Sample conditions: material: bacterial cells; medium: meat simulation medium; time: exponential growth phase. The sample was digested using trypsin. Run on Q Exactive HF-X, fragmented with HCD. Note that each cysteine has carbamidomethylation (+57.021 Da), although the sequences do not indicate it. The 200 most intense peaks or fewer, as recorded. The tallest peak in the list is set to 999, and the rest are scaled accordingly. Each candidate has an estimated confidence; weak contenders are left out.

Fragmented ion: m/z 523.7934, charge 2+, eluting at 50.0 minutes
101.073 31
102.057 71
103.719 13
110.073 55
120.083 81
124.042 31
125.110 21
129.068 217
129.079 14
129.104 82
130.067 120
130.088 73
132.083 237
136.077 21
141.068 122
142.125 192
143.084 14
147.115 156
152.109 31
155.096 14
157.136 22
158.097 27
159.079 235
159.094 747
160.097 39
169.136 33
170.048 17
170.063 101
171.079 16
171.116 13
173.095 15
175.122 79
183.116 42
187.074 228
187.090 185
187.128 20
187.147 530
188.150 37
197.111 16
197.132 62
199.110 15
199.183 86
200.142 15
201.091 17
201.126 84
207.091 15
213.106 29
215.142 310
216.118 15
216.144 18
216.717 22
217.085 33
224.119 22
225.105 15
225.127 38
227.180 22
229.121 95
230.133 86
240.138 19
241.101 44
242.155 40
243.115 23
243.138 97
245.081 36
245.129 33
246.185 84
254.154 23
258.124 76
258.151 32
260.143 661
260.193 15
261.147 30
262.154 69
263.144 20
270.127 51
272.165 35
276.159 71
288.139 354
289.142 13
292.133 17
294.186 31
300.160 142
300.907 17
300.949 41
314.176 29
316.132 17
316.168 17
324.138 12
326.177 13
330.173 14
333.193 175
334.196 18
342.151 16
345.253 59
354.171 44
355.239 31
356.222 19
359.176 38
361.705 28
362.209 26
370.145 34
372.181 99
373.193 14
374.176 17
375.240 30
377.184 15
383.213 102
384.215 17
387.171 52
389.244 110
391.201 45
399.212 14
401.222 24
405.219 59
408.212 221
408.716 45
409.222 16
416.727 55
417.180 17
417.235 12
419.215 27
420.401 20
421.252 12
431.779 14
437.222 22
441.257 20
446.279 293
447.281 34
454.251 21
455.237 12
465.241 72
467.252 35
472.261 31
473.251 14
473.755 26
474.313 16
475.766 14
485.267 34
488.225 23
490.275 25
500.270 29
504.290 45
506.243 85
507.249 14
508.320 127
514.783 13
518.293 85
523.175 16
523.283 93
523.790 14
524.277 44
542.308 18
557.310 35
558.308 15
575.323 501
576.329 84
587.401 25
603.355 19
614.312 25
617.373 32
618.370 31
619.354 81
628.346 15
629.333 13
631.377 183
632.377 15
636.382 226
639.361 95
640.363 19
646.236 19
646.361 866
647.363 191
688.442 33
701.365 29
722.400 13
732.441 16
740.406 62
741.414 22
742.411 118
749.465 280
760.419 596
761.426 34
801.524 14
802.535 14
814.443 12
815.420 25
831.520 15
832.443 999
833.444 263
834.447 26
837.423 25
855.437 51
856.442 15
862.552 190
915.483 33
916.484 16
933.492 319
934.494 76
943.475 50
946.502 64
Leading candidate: ITWAELASR
Confidence: 0.99
Elemental formula: C47H75N13O14 | Theoretical neutral mass: 1045.5556 Da | Error: +15.8 ppm | Matched intensity: 46% | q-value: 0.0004 | Neutral mass: 1045.572 Da | Stretches of unproven order: none
Peak identities:
832.44	y7
646.36	y6
159.09	imm. W
187.15	a2
575.32	y5
933.49	y8
215.14	b2
446.28	y4
833.44	y7 isotope
159.08	AS internal
408.21	y7-NH3++
647.36	y6 isotope
333.19	y3
141.07	AS-H2O internal
383.21	b3-H2O
243.14	EL internal
576.33	y5 isotope
175.12	y1
934.49	y8 isotope
102.06	imm. E
262.15	y2
197.13	b2-H2O
416.73	y7++
387.17	WAE internal
408.72	y7-NH3++ isotope
160.10	imm. W isotope
359.18	TWA internal
225.13	EL-H2O internal
188.15	a2 isotope
557.31	y5-H2O
467.25	y8++
272.17	LAS internal
447.28	y4 isotope
915.48	y8-H2O
245.13	y2-NH3
472.26	b4
314.18	AEL internal
158.10	y1-NH3
834.45	y7 2nd isotope
815.42	y7-NH3
401.22	b3
254.15	LAS-H2O internal
454.25	b4-H2O
216.14	b2 isotope
334.20	y3 isotope
201.09	AE internal
384.22	b3-H2O isotope
316.17	y3-NH3
916.48	y8-H2O isotope
628.35	y6-H2O
558.31	y5-H2O isotope
173.10	AE-CO internal
523.79	precursor++
514.78	precursor-H2O++
629.33	y6-NH3
Another precursor seems to contribute: TWELELEK/2 at m/z 524.28, with y1 147.12, y2 276.16, b2 288.14, y3 389.24, b3 417.18, y4 518.29, y5 631.38, y6 760.42, y7 946.50